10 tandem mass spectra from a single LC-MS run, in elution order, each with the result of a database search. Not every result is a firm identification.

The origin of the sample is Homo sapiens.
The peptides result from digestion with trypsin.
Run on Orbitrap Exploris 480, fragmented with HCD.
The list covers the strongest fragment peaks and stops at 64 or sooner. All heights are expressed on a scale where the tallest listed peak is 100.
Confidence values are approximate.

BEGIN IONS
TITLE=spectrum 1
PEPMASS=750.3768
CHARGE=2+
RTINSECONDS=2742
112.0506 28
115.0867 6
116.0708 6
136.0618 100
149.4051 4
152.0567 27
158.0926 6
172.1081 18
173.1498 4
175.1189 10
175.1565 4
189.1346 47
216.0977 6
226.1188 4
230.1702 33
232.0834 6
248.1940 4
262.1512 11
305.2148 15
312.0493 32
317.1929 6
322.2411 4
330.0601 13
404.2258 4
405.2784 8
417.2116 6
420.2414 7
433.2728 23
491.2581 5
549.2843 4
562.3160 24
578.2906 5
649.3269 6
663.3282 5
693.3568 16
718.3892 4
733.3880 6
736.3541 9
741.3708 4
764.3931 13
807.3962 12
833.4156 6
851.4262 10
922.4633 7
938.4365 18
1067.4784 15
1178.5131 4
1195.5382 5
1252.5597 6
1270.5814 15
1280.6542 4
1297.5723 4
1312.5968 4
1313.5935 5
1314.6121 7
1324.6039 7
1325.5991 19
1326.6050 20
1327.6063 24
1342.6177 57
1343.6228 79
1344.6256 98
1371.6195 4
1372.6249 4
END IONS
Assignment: [TMTpro]-QEMASASSSQR[Methyl]
Conf.: 90%
Monoisotopic mass: 1498.7370 Da; Explained intensity: 28%; Observed mass: 1498.739 Da
Identified fragments: 172.11 -> y1-NH3, 189.13 -> y1, 305.21 -> whole tag, 317.19 -> y2, 404.23 -> y3, 405.28 -> a1, 433.27 -> b1, 491.26 -> y4, 562.32 -> b2, 578.29 -> y5, 649.33 -> y6, 693.36 -> b3, 736.35 -> y7, 741.37 -> precursor-H2O^2, 764.39 -> b4, 807.40 -> y8, 833.42 -> b5-H2O, 851.43 -> b5, 922.46 -> b6, 938.44 -> y9, 1067.48 -> y10

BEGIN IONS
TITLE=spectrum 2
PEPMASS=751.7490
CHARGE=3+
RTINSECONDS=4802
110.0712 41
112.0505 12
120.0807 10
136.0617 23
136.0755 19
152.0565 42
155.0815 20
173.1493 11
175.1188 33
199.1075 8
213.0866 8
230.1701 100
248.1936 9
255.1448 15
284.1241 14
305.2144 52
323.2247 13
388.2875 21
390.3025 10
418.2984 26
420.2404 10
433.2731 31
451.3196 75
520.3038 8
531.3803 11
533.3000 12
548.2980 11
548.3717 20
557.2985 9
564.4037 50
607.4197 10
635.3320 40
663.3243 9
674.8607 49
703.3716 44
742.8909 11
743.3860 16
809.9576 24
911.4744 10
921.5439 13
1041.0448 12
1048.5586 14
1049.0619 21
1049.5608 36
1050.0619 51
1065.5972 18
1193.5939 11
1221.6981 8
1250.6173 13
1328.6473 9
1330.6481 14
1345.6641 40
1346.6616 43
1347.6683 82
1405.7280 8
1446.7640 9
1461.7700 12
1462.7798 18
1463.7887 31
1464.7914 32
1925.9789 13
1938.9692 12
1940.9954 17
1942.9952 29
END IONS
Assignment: [TMTpro]-QSN[Deamidated]NEANLREEVLK[TMTpro]
Conf.: 80%
Runners-up: other - 20%
Observed mass: 2252.225 Da
Identified fragments: 305.21 -> whole tag, 433.27 -> b1, 451.32 -> y1, 520.30 -> b2, 564.40 -> y2, 635.33 -> b3, 809.96 -> y11^2

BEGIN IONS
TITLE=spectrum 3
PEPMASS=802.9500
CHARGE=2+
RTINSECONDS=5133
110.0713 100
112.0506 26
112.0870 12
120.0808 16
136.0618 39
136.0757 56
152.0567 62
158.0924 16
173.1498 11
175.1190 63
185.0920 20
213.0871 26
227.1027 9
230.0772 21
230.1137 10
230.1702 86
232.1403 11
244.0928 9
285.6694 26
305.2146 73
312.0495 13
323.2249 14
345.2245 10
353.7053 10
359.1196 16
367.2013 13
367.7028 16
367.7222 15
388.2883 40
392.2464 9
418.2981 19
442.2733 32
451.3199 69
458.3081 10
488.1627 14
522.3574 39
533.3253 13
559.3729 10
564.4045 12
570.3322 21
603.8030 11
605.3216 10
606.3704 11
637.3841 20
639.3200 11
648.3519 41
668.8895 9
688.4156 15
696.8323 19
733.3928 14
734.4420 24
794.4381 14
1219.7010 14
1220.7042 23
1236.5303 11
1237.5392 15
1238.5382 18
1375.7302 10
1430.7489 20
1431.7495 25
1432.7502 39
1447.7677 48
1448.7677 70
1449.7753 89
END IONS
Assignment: NDEELNK[TMTpro]LLGR
Conf.: 90%
Monoisotopic mass: 1603.8854 Da; Explained intensity: 17%; Observed mass: 1603.885 Da
Identified fragments: 112.09 -> immonium R-NH3, 158.09 -> y1-NH3, 175.12 -> y1, 230.08 -> b2, 232.14 -> y2, 305.21 -> whole tag, 345.22 -> y3, 359.12 -> b3, 458.31 -> y4, 488.16 -> b4, 559.37 -> y7^2, 688.42 -> y9^2, 794.44 -> precursor-NH3^2

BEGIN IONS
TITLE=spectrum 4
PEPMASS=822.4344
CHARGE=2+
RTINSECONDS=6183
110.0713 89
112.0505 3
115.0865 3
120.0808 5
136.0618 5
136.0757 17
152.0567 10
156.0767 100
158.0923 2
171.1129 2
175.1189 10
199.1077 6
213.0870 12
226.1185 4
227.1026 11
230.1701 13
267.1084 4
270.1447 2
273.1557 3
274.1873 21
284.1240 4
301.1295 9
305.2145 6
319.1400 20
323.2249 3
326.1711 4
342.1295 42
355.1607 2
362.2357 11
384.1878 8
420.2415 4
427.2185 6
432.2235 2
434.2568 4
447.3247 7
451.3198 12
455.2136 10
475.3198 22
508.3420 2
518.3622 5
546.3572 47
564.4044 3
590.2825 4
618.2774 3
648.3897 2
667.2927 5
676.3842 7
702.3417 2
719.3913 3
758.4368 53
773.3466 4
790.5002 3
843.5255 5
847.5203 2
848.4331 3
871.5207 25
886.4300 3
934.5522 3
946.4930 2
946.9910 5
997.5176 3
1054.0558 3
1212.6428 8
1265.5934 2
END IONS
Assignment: [TMTpro]-GLAPDLPEDLYH
Conf.: 99%
Monoisotopic mass: 1642.8527 Da; Explained intensity: 75%; Protein match: Small ribosomal subunit protein uS15 (RPS13, P62277); Observed mass: 1642.854 Da
Identified fragments: 110.07 -> immonium H, 136.08 -> immonium Y, 156.08 -> y1, 199.11 -> int(PE-CO), 213.09 -> int(PD), 227.10 -> int(PE), 284.12 -> int(APD), 301.13 -> y2-H2O, 305.21 -> whole tag, 319.14 -> y2, 326.17 -> int(PDL), 342.13 -> int(PED), 362.24 -> b1, 432.22 -> y3, 447.32 -> a2, 455.21 -> int(DLPE), 475.32 -> b2, 518.36 -> a3, 546.36 -> b3, 618.28 -> int(PEDLY), 667.29 -> int(PDLPED), 758.44 -> b5, 773.35 -> y6, 843.53 -> a6, 871.52 -> b6, 886.43 -> y7, 1212.64 -> b9

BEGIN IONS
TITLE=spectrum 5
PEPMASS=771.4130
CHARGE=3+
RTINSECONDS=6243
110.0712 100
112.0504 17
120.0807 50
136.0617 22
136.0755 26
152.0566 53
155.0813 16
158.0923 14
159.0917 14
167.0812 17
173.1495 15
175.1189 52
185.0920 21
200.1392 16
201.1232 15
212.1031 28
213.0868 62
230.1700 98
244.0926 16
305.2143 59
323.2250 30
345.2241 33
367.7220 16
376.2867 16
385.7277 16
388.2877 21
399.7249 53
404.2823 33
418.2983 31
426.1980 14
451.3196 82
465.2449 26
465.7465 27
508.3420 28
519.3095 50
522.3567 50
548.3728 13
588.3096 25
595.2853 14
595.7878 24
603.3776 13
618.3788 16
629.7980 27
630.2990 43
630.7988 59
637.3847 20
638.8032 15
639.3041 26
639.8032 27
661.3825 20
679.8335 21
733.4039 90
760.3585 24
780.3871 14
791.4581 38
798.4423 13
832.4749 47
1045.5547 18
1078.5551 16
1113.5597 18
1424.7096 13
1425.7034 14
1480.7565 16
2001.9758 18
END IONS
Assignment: [TMTpro]-VDVDVPDVNIEGPDAK[TMTpro] plus a sodium ion in place of a proton (+21.982 Da), site not determined
Conf.: 90%
Protein match: Neuroblast differentiation-associated protein AHNAK (AHNAK, Q09666); Observed mass: 2311.217 Da
Identified fragments: 305.21 -> whole tag, 367.72 -> y4^2, 376.29 -> a1, 404.28 -> b1, 426.20 -> int(PDVN), 451.32 -> y1, 519.31 -> b2, 522.36 -> y2, 618.38 -> b3, 637.38 -> y3, 733.40 -> b4, 791.46 -> y5, 832.47 -> b5, 1480.76 -> y11

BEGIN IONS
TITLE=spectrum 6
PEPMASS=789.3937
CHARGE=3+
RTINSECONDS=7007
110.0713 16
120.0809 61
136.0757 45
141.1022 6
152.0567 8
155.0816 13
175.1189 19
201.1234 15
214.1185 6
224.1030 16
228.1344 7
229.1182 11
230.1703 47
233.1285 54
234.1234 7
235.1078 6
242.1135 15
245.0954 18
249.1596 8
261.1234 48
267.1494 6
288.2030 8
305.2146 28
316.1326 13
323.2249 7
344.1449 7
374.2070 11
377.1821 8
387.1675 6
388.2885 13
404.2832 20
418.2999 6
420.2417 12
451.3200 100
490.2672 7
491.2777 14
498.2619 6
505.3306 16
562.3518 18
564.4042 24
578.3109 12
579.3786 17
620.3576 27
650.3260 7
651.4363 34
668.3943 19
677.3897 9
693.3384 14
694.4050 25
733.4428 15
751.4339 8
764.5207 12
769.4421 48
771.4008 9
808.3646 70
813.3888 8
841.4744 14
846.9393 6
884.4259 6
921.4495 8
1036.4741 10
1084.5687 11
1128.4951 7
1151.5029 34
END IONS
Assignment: [TMTpro]-DASDDLDDLNFFN[Deamidated]QK[TMTpro]
Conf.: 99%
Monoisotopic mass: 2365.1571 Da; Explained intensity: 38%; Protein match: Eukaryotic translation initiation factor 2 subunit 2 (EIF2S2, P20042); Observed mass: 2365.159 Da
Identified fragments: 120.08 -> immonium F, 305.21 -> whole tag, 344.14 -> int(DDL), 420.24 -> b1, 451.32 -> y1, 491.28 -> b2, 562.35 -> y2-NH3, 578.31 -> b3, 579.38 -> y2, 693.34 -> b4, 694.41 -> y3, 771.40 -> y10-NH3^2, 808.36 -> b5, 841.47 -> y4, 921.45 -> b6, 1036.47 -> b7, 1151.50 -> b8

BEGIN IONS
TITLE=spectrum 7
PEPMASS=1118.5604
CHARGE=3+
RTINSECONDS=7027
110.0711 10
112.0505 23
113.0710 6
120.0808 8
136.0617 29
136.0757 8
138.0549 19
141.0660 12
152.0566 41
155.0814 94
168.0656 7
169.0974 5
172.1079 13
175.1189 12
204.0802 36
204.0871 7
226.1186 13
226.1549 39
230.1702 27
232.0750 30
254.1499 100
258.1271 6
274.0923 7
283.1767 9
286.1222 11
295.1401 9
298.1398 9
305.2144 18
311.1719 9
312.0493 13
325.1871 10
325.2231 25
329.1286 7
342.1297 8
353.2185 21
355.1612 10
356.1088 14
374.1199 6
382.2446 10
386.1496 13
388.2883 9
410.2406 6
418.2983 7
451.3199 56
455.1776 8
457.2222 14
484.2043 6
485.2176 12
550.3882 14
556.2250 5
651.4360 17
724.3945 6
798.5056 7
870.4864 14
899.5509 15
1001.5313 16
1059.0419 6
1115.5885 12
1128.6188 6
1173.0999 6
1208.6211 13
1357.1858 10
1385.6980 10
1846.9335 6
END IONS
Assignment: C[Carbamidomethyl]APGVVGPAEADIDFDIIRNDNDTFTVK[TMTpro]
Conf.: 99%
Monoisotopic mass: 3352.6570 Da; Explained intensity: 50%; Protein match: Filamin-A (FLNA, P21333); Observed mass: 3352.659 Da
Identified fragments: 120.08 -> immonium F, 204.08 -> a2, 226.12 -> int(APG), 232.08 -> b2, 254.15 -> int(PGV), 298.14 -> int(PAE), 305.21 -> whole tag, 325.19 -> int(APGV), 329.13 -> b3, 353.22 -> int(PGVV), 355.16 -> int(GPAE), 386.15 -> b4, 410.24 -> int(PGVVG), 451.32 -> y1, 457.22 -> a5, 484.20 -> int(PAEAD), 485.22 -> b5, 550.39 -> y2, 651.44 -> y3, 798.51 -> y4, 870.49 -> y12^2, 899.55 -> y5, 1001.53 -> y14^2, 1059.04 -> y15^2, 1115.59 -> y16^2, 1128.62 -> y7, 1173.10 -> y17^2, 1208.62 -> y18^2, 1357.19 -> y21^2, 1385.70 -> y22^2

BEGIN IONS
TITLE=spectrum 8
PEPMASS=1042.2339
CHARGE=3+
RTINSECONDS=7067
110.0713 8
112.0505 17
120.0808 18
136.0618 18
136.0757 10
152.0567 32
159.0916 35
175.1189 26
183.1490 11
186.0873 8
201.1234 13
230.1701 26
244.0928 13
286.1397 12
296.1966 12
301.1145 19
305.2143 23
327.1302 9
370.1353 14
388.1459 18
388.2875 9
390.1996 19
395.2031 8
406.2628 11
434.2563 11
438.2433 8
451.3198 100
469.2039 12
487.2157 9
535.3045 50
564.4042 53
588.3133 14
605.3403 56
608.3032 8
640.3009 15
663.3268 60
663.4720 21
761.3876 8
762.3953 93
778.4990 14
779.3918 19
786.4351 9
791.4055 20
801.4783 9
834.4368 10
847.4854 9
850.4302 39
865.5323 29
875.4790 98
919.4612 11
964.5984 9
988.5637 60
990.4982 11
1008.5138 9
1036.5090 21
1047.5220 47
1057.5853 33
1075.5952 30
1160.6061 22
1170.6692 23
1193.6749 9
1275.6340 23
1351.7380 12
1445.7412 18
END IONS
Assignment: [TMTpro]-ENDVIISIN[Deamidated]GQSVVSANDVSDVIK[TMTpro]
Conf.: 85%
Runners-up: other - 15%
Monoisotopic mass: 3123.6796 Da; Explained intensity: 51%; Protein match: Serine protease HTRA1 (HTRA1, Q92743); Observed mass: 3123.680 Da
Identified fragments: 186.09 -> int(GQ), 201.12 -> int(IS), 286.14 -> int(IN[Deamidated]G), 301.11 -> int(N[Deamidated]GQ), 305.21 -> whole tag, 388.15 -> int(N[Deamidated]GQS), 406.26 -> a1, 434.26 -> b1, 451.32 -> y1, 564.40 -> y2, 663.33 -> b3, 663.47 -> y3, 762.40 -> b4, 778.50 -> y4, 847.49 -> a5, 865.53 -> y5, 875.48 -> b5, 964.60 -> y6, 988.56 -> b6, 1057.59 -> b7-H2O, 1075.60 -> b7, 1170.67 -> b8-H2O, 1193.67 -> y8, 1351.74 -> y10

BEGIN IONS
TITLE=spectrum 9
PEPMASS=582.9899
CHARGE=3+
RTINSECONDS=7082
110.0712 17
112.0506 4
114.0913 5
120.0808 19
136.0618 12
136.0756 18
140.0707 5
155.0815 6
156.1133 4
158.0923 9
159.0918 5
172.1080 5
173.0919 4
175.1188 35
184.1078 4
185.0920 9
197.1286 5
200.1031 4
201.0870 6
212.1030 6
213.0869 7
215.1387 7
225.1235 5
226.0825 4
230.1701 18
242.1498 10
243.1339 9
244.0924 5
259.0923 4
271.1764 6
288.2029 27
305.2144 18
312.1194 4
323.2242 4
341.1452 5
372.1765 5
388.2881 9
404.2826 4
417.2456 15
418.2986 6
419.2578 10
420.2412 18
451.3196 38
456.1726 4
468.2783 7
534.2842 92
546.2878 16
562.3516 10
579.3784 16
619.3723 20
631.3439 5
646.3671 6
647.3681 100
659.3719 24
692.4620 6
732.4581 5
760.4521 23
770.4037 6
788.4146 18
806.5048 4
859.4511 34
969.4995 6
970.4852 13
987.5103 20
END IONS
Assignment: [TMTpro]-NN[Deamidated]LLQAELEELR
Conf.: 60%
Runners-up: [TMTpro]-N[Deamidated]NLLQAELEELR - 40%
Observed mass: 1745.948 Da
Identified fragments for the leading candidate: 158.09 -> y1-NH3, 172.11 -> int(QA-CO), 173.09 -> int(AE-CO), 175.12 -> y1, 200.10 -> int(QA), 201.09 -> int(AE), 215.14 -> int(EL-CO), 225.12 -> int(EL-H2O), 242.15 -> int(LQ), 243.13 -> int(EL), 259.09 -> int(EE), 271.18 -> y2-NH3, 288.20 -> y2, 305.21 -> whole tag, 372.18 -> int(ELE), 417.25 -> y3, 419.26 -> b1, 534.28 -> b2, 546.29 -> y4, 619.37 -> a3, 647.37 -> b3, 659.37 -> y5, 732.46 -> a4, 760.45 -> b4, 770.40 -> y6-H2O, 788.41 -> y6, 859.45 -> y7, 969.50 -> y8-H2O, 970.49 -> y8-NH3, 987.51 -> y8

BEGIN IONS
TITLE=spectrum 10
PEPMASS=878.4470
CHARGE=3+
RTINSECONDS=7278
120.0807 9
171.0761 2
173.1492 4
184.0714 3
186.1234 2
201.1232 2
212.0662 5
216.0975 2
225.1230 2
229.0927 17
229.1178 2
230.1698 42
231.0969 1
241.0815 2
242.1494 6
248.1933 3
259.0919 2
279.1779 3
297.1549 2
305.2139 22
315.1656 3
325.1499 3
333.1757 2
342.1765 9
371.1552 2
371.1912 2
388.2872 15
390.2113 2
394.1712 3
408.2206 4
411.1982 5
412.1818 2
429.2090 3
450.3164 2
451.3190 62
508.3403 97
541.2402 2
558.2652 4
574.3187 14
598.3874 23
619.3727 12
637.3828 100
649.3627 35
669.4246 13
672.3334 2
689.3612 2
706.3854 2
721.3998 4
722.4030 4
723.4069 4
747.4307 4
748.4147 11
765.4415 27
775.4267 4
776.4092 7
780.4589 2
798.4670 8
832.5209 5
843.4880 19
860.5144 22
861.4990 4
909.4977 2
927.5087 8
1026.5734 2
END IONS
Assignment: NNLSFIETSALDSTNVEEAFK[TMTpro]
Conf.: 99%
Monoisotopic mass: 2632.3193 Da; Explained intensity: 30%; Protein match: Ras-related protein Rab-11B (RAB11B, Q15907); Observed mass: 2632.319 Da
Identified fragments: 120.08 -> immonium F, 212.07 -> b2-NH3, 229.09 -> b2, 297.15 -> int(NLS-H2O), 305.21 -> whole tag, 315.17 -> int(NLS), 325.15 -> b3-NH3, 342.18 -> b3, 411.20 -> b4-H2O, 412.18 -> b4-NH3, 429.21 -> b4, 451.32 -> y1, 558.27 -> b5-H2O, 598.39 -> y2, 669.42 -> y3, 672.33 -> b6-NH3, 689.36 -> b6, 780.46 -> y4-H2O, 798.47 -> y4, 909.50 -> y5-H2O, 927.51 -> y5, 1026.57 -> y6